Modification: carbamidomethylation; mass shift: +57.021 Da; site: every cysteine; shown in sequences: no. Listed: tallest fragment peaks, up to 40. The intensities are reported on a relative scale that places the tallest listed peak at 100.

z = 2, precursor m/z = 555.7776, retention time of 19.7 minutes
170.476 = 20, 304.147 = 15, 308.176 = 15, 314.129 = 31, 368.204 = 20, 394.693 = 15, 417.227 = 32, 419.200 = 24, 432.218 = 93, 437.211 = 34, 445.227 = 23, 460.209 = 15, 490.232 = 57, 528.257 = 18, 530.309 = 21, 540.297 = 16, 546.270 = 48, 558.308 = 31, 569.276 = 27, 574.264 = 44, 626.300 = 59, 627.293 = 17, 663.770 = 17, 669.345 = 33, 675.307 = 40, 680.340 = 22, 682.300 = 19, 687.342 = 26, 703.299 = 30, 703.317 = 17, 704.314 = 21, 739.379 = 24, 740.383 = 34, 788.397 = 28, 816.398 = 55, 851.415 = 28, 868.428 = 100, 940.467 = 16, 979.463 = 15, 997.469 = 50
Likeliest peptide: LEELGHHIY, probability 99%
Chemical formula: C51H75N13O15
Monoisotopic mass: 1109.5506 Da
Mass error: -8.9 ppm
Explained intensity: 45%
Cleavage: one end was not made by the enzyme
Peak annotations: [(868.43, "y7"), (432.22, "y3"), (626.30, "y5"), (490.23, "y8-H2O++"), (816.40, "b7"), (997.47, "y8"), (437.21, "ELGH internal"), (788.40, "a7"), (569.28, "y4"), (739.38, "y6"), (445.23, "LGHH internal"), (979.46, "y8-H2O")]

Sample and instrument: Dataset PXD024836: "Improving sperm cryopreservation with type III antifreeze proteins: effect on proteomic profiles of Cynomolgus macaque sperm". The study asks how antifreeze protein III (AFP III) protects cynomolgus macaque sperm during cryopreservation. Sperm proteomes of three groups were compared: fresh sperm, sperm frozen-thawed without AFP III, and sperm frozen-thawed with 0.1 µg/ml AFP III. Recorded for this sample: organism: Macaca fascicularis; material: sperm. The proteins were cleaved with trypsin. The mass spectrometer was timsTOF Pro.